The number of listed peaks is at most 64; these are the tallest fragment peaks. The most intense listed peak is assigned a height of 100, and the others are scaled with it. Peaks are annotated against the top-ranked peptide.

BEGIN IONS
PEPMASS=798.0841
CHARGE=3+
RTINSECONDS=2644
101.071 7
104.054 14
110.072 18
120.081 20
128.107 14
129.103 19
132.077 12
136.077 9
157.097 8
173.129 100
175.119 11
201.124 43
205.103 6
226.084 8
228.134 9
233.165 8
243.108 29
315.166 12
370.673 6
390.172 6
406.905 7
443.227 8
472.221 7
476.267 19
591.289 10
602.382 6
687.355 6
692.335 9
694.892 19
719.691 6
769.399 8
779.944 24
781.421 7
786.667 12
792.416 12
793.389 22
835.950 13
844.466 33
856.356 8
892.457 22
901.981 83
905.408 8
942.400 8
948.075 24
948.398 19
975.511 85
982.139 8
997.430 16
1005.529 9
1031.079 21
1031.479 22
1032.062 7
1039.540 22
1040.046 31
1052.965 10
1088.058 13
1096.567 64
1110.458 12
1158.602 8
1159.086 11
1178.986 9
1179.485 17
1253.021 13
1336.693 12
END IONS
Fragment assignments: 101.071 immonium Q, 104.054 immonium M, 120.081 immonium F, 173.129 a2, 175.119 y1, 201.124 b2, 228.134 int(IN), 243.108 int(NQ), 315.166 b3, 443.227 b4, 476.267 y4, 591.289 y5, 692.335 y6, 694.892 y12 2+, 779.944 y14 2+, 792.416 parent-NH3 3+, 793.389 y7, 835.950 y15-NH3 2+, 844.466 y15 2+, 892.457 y8, 901.981 y16 2+, 975.511 y17 2+, 1005.529 y9, 1039.540 y18 2+, 1040.046 y18 2+ iso1, 1088.058 y19-NH3 2+, 1096.567 y19 2+
Suggested sequence: SINQFDEGINRILVTTDVMAR (99%)
PTMs: none; Elemental formula: C102H170N30O34S; Cleavages seen: 14 of 20; Observed mass: 2391.230 Da; Stretches of unproven order: S1-I2, G8-I9, N10-I12, V18-A20

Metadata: The study's record names Cellulophaga lytica and Pseudosulfitobacter pseudonitzschiae. Sample conditions: material: cells from agar colonies; medium: RMAR agar (1.2% agar). Protein digestion was performed with trypsin. Recorded with HCD fragmentation (instrument: Orbitrap Exploris 480).